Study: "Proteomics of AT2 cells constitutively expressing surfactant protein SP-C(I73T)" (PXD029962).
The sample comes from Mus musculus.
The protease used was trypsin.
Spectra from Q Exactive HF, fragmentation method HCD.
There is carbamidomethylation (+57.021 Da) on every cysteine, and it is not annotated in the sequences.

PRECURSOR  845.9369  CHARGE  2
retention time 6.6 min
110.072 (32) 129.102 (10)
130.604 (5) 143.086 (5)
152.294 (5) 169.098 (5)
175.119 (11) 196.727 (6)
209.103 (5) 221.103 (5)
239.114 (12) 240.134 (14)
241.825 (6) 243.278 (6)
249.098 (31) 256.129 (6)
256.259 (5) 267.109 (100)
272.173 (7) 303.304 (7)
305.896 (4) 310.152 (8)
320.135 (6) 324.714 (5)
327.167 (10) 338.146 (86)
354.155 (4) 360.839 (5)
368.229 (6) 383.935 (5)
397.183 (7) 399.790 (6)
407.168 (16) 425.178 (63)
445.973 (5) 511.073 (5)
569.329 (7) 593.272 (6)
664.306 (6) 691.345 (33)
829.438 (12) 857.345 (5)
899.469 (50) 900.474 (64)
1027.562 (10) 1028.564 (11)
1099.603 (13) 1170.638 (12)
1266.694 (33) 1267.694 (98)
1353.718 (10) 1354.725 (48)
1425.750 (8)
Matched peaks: y1 175.12; y2 272.17; y8 899.47; y9 1027.56; y12 1266.69; y13 1353.72; b2 267.11; b3 338.15; b4 425.18; b6 593.27; b7 664.31; b2-H2O 249.10; b3-H2O 320.14; b4-H2O 407.17; a2 239.11; a3 310.15; a4 397.18; int(PA) 169.10; int(HA) 209.10; int(PAA) 240.13; int(ASP) 256.13; int(ASPA) 327.17; int(PAAK) 368.23; imm(H) 110.07; y9 isotope 1028.56
Suggested sequence: (ac)-SHASPAAKPSNSKNPR
Match probability: 0.99
Mods: acetylation on the N-terminus
Calculated monoisotopic mass: 1689.8547 Da
Precursor error: +2.7 ppm
Intensity explained: 58%
Protein match: Peptidyl-prolyl cis-trans isomerase D (Ppid, Q9CR16)
Position in protein: 2-17
Observed mass: 1689.859 Da
Order not fixed by the main ion series: S1-H2, P5-A6, P9-N14